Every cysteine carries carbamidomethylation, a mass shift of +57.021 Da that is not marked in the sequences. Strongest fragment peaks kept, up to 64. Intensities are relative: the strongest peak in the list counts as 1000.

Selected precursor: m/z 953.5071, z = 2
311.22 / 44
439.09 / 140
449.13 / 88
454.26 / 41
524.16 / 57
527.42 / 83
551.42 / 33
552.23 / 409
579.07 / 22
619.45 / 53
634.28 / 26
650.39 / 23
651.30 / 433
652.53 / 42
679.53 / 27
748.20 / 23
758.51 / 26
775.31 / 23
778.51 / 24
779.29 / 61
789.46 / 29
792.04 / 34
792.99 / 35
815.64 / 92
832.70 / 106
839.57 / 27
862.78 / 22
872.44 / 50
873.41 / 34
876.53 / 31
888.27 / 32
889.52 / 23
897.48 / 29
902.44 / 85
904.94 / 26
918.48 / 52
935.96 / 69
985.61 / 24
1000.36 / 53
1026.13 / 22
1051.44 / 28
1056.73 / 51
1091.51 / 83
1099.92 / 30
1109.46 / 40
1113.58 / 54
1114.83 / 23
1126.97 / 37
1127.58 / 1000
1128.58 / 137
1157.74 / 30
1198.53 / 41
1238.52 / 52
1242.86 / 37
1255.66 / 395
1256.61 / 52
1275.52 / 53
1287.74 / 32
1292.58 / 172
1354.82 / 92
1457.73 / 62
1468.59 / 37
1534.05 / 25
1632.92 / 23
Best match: [Ammonia-loss]-QAQQIVQPQSPVAVSQSK (very strong)
Molecular formula: C82H136N24O28
Matched intensity: 65%
Backbone bonds with an ion: 10 of 17
Protein match: Fibronectin (Fn1, P11276)
Protein positions: 33-50
Neutral mass: 1905.000 Da
Stretches of unproven order: Q1-Q3, P11-V12, A13-V14, S15-K18
Peak identities:
449.13  y4
902.44  y9
1127.58  y11
1255.66  y12
1354.82  y13
311.22  b3
439.09  b4
552.23  b5
651.30  b6
779.29  b7
876.53  b8
1091.51  b10
1287.74  b12
1457.73  b14
1109.46  y11-H2O
1238.52  y12-NH3
634.28  b6-NH3
524.16  a5
1128.58  y11 iso1
1256.61  y12 iso1

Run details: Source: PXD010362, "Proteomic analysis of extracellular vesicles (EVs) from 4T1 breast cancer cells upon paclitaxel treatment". Sample species: Mus musculus. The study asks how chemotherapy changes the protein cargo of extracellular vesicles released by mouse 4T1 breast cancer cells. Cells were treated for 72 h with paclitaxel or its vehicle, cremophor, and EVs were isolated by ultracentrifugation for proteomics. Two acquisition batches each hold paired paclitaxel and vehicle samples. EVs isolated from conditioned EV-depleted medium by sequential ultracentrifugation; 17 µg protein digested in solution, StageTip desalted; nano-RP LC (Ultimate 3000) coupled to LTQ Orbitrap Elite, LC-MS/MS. The sample: strain: 4T1; material: extracellular vesicles; treatment: vehicle (cremophor); time: 72 h; medium: EV-depleted medium with 5% FBS. The measurements were made on LTQ Orbitrap Elite. Fragments were measured at unit resolution, so match them within 0.5 m/z.